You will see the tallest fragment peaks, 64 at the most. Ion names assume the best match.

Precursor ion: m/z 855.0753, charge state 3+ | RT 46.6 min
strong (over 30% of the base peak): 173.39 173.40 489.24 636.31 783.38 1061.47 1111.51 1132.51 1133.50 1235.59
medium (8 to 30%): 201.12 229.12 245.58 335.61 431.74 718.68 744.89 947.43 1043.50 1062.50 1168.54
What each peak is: b12 1235.59; y7 783.38; y21++ 1111.51; y9 1061.47; y6 636.31; y5 489.24; y10 1132.51; b2 229.12; a2 201.12
Shortlist:
#1 DLIAEAAGHLDEPVADYFFGAADR, probability 90%
Precursor mass error: +0.5 ppm
Explained intensity: 50%
Bonds covered: 8 of 23
Protein's organism: Ferrimicrobium acidiphilum
Residues whose order the peaks leave open: D1-L2, A4-E12, P13-V14, D16-Y17, G20-R24

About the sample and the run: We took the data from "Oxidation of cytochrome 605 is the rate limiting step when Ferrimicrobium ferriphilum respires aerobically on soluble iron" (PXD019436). Material from Ferrimicrobium acidiphilum DSM 19497 was analysed. Sample conditions: run type: fraction series; strain: DSM 19497; material: cells; fraction: basic reverse phase fraction 10. Proteolysis: trypsin. For these measurements the instrument was Orbitrap Fusion and fragmentation was done by HCD.